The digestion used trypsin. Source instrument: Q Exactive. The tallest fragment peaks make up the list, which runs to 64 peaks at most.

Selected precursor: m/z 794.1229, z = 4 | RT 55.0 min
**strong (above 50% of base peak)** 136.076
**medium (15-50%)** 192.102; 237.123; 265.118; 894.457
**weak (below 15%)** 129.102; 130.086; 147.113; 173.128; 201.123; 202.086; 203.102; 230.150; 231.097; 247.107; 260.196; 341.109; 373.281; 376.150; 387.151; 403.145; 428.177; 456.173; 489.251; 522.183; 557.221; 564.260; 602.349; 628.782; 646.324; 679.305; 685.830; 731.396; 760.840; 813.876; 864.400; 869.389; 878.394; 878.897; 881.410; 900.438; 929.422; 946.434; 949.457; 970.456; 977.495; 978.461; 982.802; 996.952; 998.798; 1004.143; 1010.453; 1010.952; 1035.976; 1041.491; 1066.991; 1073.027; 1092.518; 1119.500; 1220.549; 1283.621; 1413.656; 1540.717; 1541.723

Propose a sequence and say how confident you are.
YTEGDTATKGDLMHIQEELM(+15.99)YENDLLK
P(correct): 99%

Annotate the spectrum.
136.076,imm. Y
237.123,a2
894.457,y7
265.118,b2
147.113,y1
731.396,y6
1010.952,b18^2 M+1
247.107,b2-18
260.196,y2
129.102,y1-18
602.349,y5
881.410,b16^2
1041.491,y8
1010.453,b18^2
373.281,y3
203.102,int(TE-28)
231.097,int(TE)
130.086,y1-17
760.840,b14^2
977.495,y8-64
970.456,y25^3
403.145,int(TEGD)
1541.723,y12 M+1
1066.991,b19^2
1540.717,y12
1004.143,y26^3
522.183,int(YEND)
1283.621,y10
376.150,b3-18
230.150,int(TK)
387.151,int(QEE)

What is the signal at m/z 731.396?
m/z 731.396, ion y6, the last 6 residues (ENDLLK), charge 1+.

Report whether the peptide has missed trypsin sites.
The peptide has 1, after K9.

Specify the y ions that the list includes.
y1, y2, y3, y5, y6, y7, y8, y10, y12, y25 and y26.